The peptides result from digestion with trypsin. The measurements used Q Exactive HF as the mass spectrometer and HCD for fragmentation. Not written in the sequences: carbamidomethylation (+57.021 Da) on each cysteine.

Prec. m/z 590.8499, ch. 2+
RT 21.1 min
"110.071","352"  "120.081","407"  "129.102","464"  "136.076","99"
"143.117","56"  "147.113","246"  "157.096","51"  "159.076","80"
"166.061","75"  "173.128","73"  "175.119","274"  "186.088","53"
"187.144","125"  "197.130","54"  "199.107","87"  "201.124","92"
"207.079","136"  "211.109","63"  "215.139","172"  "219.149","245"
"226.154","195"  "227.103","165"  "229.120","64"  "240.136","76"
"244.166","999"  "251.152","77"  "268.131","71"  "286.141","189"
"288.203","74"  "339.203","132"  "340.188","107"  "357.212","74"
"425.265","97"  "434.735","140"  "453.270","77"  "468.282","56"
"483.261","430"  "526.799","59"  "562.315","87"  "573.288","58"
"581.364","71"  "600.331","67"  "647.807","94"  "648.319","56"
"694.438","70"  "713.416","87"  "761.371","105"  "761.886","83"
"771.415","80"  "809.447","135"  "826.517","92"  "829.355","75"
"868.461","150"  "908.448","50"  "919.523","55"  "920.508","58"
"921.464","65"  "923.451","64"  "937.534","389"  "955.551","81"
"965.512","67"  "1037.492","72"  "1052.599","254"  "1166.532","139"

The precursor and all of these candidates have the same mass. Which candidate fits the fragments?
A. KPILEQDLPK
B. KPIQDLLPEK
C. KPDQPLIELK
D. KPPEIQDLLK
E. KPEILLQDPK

E
Matches among the b and y ions: 9 for A, 6 for B, 6 for C, 5 for D and 12 for E.

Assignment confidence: near certain
Marked peaks: y1 at 147.113, y2 at 244.166, y5 at 600.331, y6 at 713.416, y6++ at 357.212, y8 at 955.551, y9 at 1052.599, y9++ at 526.799, b2 at 226.154, b4 at 468.282, b5 at 581.364, b8 at 937.534, y1-H2O at 129.102, b8-H2O at 919.523, b8-NH3 at 920.508, int(PEI) at 340.188, int(PEIL) at 453.270